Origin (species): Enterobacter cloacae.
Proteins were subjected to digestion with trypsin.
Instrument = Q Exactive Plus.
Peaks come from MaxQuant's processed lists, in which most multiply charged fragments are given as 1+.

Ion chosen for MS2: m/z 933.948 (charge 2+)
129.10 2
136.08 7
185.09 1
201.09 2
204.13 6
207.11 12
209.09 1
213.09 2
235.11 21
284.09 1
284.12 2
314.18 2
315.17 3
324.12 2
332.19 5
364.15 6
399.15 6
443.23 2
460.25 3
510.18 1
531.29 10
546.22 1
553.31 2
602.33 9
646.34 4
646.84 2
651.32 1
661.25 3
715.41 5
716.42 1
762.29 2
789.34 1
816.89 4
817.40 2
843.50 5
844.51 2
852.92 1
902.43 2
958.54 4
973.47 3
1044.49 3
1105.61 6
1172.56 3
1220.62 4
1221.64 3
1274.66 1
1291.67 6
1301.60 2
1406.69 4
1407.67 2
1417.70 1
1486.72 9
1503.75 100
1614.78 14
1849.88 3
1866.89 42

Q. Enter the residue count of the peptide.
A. 17 residues long.

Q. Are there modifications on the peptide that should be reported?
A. The answer is no.

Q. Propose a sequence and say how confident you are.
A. YAEPDADFDKLAAQQGK, 0.99

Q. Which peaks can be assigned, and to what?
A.
129.10  y1-H2O
136.08  Y immonium
185.09  internal PD-CO
201.09  internal AE
204.13  y2
207.11  a2
213.09  internal PD
235.11  b2
284.12  internal PDA
314.18  y3-H2O
315.17  y3-NH3
332.19  y3
364.15  b3
399.15  internal PDAD
443.23  y4-NH3
460.25  y4
531.29  y5
546.22  internal PDADF
553.31  y10(2+)
602.33  y6
646.34  y12(2+)
646.84  y12(2+)+i
661.25  internal PDADFD
715.41  y7
716.42  y7+i
762.29  b7
816.89  y15(2+)
817.40  y15(2+)+i
843.50  y8
844.51  y8+i
958.54  y9
1105.61  y10
1220.62  y11
1221.64  y11+i
1274.66  y12-NH3
1291.67  y12
1406.69  y13
1407.67  b13
1486.72  y14-NH3
1503.75  y14
1614.78  y15-H2O
1866.89  parent

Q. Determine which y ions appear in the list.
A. y2, y3, y4, y5, y6, y7, y8, y9, y10, y11, y12, y13, y14 and y15.